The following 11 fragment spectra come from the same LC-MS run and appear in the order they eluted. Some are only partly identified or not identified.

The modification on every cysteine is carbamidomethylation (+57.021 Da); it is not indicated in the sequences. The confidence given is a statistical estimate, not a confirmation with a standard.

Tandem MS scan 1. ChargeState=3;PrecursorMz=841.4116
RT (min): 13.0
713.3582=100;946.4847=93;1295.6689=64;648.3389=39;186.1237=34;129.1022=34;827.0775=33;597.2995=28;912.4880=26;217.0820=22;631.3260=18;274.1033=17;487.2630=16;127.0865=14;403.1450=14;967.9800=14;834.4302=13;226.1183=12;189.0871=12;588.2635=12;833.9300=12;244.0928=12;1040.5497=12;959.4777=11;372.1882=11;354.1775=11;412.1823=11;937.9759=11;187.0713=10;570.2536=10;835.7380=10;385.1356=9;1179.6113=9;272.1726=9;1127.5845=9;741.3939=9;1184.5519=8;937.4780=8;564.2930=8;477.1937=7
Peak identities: 272.1726 y2 +PR, 487.2630 y4 +SQ, 713.3582 y6 +PE, 912.4880 y8 +AK, 1040.5497 y9 +Q, 1127.5845 y10 +S, 564.2930 y10^2, 1295.6689 y12 +PA, 648.3389 y12^2, 833.9300 y16^2, 946.4847 y18^2 +PQ, 217.0820 b2 +SE, 274.1033 b3 +G, 403.1450 b4 +E, 937.4780 y18-H2O^2, 937.9759 y18-NH3^2, 385.1356 b4-H2O, 189.0871 a2, 835.7380 p-NH3^3, 186.1237 int(GK), 187.0713 int(EG), 226.1183 int(PQ), 244.0928 int(GEG), 372.1882 int(GEGK), 412.1823 int(PQGE), 597.2995 int(PQGEGK), 834.4302 y16^2 isotope
Possible peptides:
  SEGEGK[Carbamyl]PQGEGKPASQAKPESQPR, probability 60%
  [Carbamyl]-SEGEGKPQGEGKPASQAKPESQPR, probability 25%
  SEGEGKPQGEGK[Carbamyl]PASQAKPESQPR, probability 15%
Taxon: Homo sapiens

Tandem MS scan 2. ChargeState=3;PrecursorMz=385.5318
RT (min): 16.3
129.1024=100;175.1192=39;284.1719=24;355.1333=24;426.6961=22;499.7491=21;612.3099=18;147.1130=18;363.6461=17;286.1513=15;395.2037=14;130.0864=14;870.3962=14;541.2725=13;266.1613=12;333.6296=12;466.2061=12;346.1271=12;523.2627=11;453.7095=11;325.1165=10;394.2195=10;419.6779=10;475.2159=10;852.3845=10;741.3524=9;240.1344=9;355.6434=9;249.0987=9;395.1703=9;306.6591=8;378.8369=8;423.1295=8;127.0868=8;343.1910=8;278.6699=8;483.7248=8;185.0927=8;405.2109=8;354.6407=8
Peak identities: 147.1130 y1 +K, 284.1719 y2 +H, 541.2725 y4 +EQ, 612.3099 y5 +A, 306.6591 y5^2, 741.3524 y6 +E, 870.3962 y7 +E, 499.7491 y8^2 +K, 130.0864 y1-NH3, 266.1613 y2-H2O, 394.2195 y3-H2O, 395.2037 y3-NH3, 523.2627 y4-H2O, 852.3845 y7-H2O, 426.6961 y7-H2O^2, 129.1024 a1, 395.1703 int(EQH), 466.2061 int(AEQH)
Possible peptides:
  [Carbamyl]-LKEEAEQHK, probability 99%
Calculated monoisotopic mass: 1153.5728 Da
Mass error: +0.7 ppm
Matched intensity: 57%
Taxon: Homo sapiens

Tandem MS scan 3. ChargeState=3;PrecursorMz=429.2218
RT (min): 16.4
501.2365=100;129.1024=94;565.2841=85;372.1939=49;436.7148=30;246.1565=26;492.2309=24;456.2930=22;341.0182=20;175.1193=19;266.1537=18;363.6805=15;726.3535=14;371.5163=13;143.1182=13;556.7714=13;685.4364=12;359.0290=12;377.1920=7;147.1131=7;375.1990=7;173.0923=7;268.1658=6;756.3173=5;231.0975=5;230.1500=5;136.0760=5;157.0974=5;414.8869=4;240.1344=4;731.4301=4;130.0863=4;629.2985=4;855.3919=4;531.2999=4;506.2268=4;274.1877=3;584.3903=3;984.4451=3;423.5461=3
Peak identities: 175.1193 y1 +R, 246.1565 y2 +A, 375.1990 y3 +E, 531.2999 y4 +R, 266.1537 y4^2, 372.1939 y6^2 +PD, 436.7148 y7^2 +E, 501.2365 y8^2 +E, 565.2841 y9^2 +K, 377.1920 y9^3, 157.0974 b1 +[Carbamyl]-L, 629.2985 y5-NH3, 726.3535 y6-NH3, 363.6805 y6-NH3^2, 855.3919 y7-NH3, 984.4451 y8-NH3, 492.2309 y8-H2O^2, 556.7714 y9-NH3^2, 268.1658 b2-NH3, 129.1024 a1, 423.5461 p-NH3^3
Possible peptides:
  [Carbamyl]-LKEEPDREAR, probability 99%
Calculated monoisotopic mass: 1284.6422 Da
Mass error: +1.0 ppm
Matched intensity: 77%
Taxon: Homo sapiens

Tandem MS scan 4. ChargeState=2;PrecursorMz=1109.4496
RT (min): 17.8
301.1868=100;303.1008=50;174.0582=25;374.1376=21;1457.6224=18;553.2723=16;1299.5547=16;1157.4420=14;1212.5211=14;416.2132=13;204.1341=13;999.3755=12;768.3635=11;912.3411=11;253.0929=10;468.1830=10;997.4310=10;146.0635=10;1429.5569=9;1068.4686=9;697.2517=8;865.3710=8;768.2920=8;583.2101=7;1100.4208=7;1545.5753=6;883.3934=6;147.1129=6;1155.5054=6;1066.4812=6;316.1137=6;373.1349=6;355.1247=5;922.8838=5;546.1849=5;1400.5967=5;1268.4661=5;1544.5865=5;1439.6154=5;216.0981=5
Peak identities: 147.1129 y1 +K, 204.1341 y2 +G, 301.1868 y3 +P, 416.2132 y4 +D, 553.2723 y5 +H, 768.3635 y7 +SQ, 883.3934 y8 +D, 997.4310 y9 +N, 1068.4686 y10 +A, 1155.5054 y11 +S, 1212.5211 y12 +G, 1299.5547 y13 +S, 1400.5967 y14 +T, 1457.6224 y15 +G, 865.3710 y18^2 +GSQ, 1439.6154 y15-H2O, 999.3755 b20-NH3^2, 216.0981 int(SQ), 253.0929 int(HD), 468.1830 int(DSQH)
Possible peptides:
  [Carbamyl]-MEANGSQGTSGSANDSQHDPGK, probability 90%
Calculated monoisotopic mass: 2216.8989 Da
Mass error: -6.4 ppm
Matched intensity: 57%
Taxon: Homo sapiens

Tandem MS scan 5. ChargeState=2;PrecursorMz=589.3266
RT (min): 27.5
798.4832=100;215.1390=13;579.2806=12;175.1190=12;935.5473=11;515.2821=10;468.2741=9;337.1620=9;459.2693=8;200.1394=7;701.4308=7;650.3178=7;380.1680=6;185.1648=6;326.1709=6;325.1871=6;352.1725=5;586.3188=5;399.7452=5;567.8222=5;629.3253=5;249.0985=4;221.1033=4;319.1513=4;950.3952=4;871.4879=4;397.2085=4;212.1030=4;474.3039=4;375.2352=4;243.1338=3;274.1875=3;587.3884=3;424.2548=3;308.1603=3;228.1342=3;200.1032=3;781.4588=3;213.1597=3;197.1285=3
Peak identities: 175.1190 y1 +R, 274.1875 y2 +V, 375.2352 y3 +T, 474.3039 y4 +V, 587.3884 y5 +I, 701.4308 y6 +N, 798.4832 y7 +P, 399.7452 y7^2, 935.5473 y8 +H, 468.2741 y8^2, 380.1680 b3 +[Carbamyl]-AQH, 781.4588 y7-NH3, 459.2693 y8-H2O^2, 352.1725 a3, 185.1648 int(IV-CO), 200.1394 int(NI-CO), 212.1030 int(PN), 213.1597 int(IV), 228.1342 int(NI), 325.1871 int(PNI), 424.2548 int(PNIV)
Possible peptides:
  [Carbamyl]-AQHPNIVTVR, probability 99%
Calculated monoisotopic mass: 1176.6364 Da
Mass error: +1.9 ppm
Matched intensity: 67%

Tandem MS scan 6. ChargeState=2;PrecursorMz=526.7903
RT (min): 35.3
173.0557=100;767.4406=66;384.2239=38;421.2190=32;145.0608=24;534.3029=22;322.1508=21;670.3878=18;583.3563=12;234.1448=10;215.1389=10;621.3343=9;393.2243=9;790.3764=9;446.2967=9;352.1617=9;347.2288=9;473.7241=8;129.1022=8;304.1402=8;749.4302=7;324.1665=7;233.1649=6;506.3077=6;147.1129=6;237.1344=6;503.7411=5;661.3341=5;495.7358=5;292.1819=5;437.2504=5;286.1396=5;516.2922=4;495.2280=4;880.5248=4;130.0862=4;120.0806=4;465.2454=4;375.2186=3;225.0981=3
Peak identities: 147.1129 y1 +K, 234.1448 y2 +S, 347.2288 y3 +L, 446.2967 y4 +V, 583.3563 y5 +H, 292.1819 y5^2, 670.3878 y6 +S, 767.4406 y7 +P, 384.2239 y7^2, 880.5248 y8 +I, 173.0557 b1 +[Carbamyl]-E, 286.1396 b2 +I, 129.1022 y1-H2O, 130.0862 y1-NH3, 215.1389 y4-NH3^2, 749.4302 y7-H2O, 375.2186 y7-H2O^2, 145.0608 a1, 225.0981 int(SH), 237.1344 int(HV), 304.1402 int(PSH-H2O), 322.1508 int(PSH), 324.1665 int(SHV), 421.2190 int(PSHV), 437.2504 int(SHVL), 534.3029 int(PSHVL), 621.3343 int(PSHVLS)
Possible peptides:
  [Carbamyl]-EIPSHVLSK, probability 99%
Calculated monoisotopic mass: 1051.5662 Da
Mass error: -0.2 ppm
Matched intensity: 85%
Taxon: Homo sapiens

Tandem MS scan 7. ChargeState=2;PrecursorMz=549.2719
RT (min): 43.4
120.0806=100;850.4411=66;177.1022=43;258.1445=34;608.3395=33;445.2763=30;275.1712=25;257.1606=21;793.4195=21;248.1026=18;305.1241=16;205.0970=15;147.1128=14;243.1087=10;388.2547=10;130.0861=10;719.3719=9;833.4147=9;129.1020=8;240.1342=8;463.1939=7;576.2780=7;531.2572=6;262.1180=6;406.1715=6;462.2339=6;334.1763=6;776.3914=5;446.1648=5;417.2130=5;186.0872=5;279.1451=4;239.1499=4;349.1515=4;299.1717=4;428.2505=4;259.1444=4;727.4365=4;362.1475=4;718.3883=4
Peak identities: 147.1128 y1 +K, 275.1712 y2 +Q, 388.2547 y3 +I, 445.2763 y4 +G, 608.3395 y5 +Y, 793.4195 y7 +GQ, 850.4411 y8 +G, 248.1026 b2 +[Carbamyl]-GF, 305.1241 b3 +G, 362.1475 b4 +G, 129.1020 y1-H2O, 130.0861 y1-NH3, 257.1606 y2-H2O, 258.1445 y2-NH3, 428.2505 y4-NH3, 719.3719 y6-NH3, 776.3914 y7-NH3, 833.4147 y8-NH3, 417.2130 y8-NH3^2, 177.1022 int(FG-CO), 186.0872 int(GQ), 205.0970 int(FG), 243.1087 int(GGQ), 262.1180 int(FGG), 299.1717 int(GIQ), 334.1763 int(YGI), 349.1515 int(GQY), 406.1715 int(GGQY), 462.2339 int(QYGI), 120.0806 imm F
Possible peptides:
  [Carbamyl]-GFGGQYGIQK, probability 99%
Calculated monoisotopic mass: 1096.5302 Da
Mass error: -0.8 ppm
Matched intensity: 91%
Taxon: Homo sapiens

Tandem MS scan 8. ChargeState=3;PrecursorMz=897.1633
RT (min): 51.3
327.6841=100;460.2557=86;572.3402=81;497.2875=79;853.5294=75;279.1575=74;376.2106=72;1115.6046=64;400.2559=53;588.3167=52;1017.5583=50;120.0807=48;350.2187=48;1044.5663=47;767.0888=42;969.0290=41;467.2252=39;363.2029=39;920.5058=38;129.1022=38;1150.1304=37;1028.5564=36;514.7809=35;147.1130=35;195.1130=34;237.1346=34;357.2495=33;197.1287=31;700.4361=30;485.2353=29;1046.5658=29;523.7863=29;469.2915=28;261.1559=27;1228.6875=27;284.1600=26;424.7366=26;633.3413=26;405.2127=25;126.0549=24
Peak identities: 147.1130 y1 +K, 261.1559 y2 +N, 572.3402 y5 +PTL, 700.4361 y6 +K, 1044.5663 y9 +NTE, 1115.6046 y10 +A, 1228.6875 y11 +L, 197.1287 b2 +PV, 129.1022 y1-H2O, 363.2029 int(PPPA), 460.2557 int(PPPPA), 120.0807 imm F
Possible peptides:
  PVPPPPAPPPPPTFALANTEKPTLNK selected as M+1, probability 85%
  PVPPPPAPPPPPTFALAN[Deamidated]TEKPTLNK, probability 5%
Calculated monoisotopic mass: 2687.4687 Da
Matched intensity: 31%
Taxon: Homo sapiens

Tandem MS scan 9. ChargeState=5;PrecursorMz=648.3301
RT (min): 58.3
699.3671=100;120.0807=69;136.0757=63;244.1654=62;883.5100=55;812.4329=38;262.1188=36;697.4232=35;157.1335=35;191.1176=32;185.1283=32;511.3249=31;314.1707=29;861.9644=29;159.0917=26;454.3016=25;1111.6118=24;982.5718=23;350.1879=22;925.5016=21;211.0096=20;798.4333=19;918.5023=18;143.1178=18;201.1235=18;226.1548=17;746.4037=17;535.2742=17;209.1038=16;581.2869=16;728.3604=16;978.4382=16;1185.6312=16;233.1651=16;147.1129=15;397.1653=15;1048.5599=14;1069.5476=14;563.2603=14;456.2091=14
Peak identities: 147.1129 y1 +K, 244.1654 y2 +P, 699.3671 y7, 350.1879 y7^2, 798.4333 y8 +V, 1185.6312 y11 +HLH, 812.4329 y15^2, 861.9644 y16^2 +V, 918.5023 y17^2 +L, 262.1188 b2 +[Carbamyl]-AF, 226.1548 y2-H2O, 201.1235 int(VT), 209.1038 int(HA), 397.1653 int(MQH), 456.2091 int(PEGAT), 120.0807 imm F, 136.0757 imm Y
Possible peptides:
  [Carbamyl]-AFLMQHAPANDYLVTSHIHLHVPEGATPK, probability 90%
Calculated monoisotopic mass: 3236.6189 Da
Mass error: -1.5 ppm
Matched intensity: 51%
Taxon: Homo sapiens

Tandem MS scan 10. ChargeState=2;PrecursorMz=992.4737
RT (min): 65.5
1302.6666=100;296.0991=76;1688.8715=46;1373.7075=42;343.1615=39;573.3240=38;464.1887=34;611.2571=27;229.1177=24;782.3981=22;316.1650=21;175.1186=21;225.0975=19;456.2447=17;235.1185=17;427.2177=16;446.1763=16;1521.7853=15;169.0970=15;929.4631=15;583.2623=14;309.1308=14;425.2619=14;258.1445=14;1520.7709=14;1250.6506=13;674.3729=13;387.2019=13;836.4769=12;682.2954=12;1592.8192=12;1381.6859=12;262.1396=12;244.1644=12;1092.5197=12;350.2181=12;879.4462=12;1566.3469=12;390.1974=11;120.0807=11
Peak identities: 175.1186 y1 +R, 425.2619 y3 +LH, 782.3981 y6 +PME, 929.4631 y7 +F, 1092.5197 y8 +Y, 1302.6666 y10 +PL, 1373.7075 y11 +A, 1520.7709 y12 +F, 1688.8715 y14 +PA, 296.0991 b2 +[Carbamyl]-DH, 464.1887 b4 +PA, 611.2571 b5 +F, 682.2954 b6 +A, 446.1763 b4-H2O, 583.2623 a5, 169.0970 int(PA), 235.1185 int(HP), 316.1650 int(PAF), 387.2019 int(PAFA), 120.0807 imm F, 1521.7853 y12 isotope
Possible peptides:
  [Carbamyl]-DHPAFAPLYFPMELHR, probability 90%
Calculated monoisotopic mass: 1982.9461 Da
Mass error: -6.7 ppm
Matched intensity: 64%
Taxon: Homo sapiens

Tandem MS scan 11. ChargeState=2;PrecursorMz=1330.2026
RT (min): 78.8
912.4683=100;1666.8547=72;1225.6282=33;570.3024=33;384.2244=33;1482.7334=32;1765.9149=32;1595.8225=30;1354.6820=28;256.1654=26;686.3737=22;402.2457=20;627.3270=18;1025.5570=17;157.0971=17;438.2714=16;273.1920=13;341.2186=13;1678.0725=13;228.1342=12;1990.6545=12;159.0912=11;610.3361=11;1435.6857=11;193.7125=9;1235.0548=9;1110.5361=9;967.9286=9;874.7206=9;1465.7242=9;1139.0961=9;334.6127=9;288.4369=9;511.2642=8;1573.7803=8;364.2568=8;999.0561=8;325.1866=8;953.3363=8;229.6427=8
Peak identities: 402.2457 y4, 686.3737 y6 +HF, 912.4683 y8 +PE, 1025.5570 y9 +I, 1225.6282 y11 +AE, 1354.6820 y12 +E, 1482.7334 y13 +Q, 1595.8225 y14 +L, 1666.8547 y15 +A, 1765.9149 y16 +V, 157.0971 b1 +[Carbamyl]-L, 256.1654 b2 +V, 384.2244 b3 +Q, 570.3024 b4 +W, 627.3270 b5 +G, 228.1342 int(VQ), 325.1866 int(GPGL), 341.2186 int(GLVA), 438.2714 int(PGLVA), 159.0912 imm W
Possible peptides:
  [Carbamyl]-LVQWGPGLVALQEAEIPEHFGAVR, probability 99%
Calculated monoisotopic mass: 2658.3918 Da
Mass error: -0.4 ppm
Matched intensity: 75%
Taxon: Homo sapiens

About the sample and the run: Sample: Homo sapiens. The sample: clinical group: histologically normal; time: adult; material: CD4+ T cells; extract: basic reversed-phase peptide fractionation; method: basic reversed-phase fractionation, LTQ Orbitrap Elite; fraction: 01. Digestion: trypsin. Method used for fragmentation: HCD.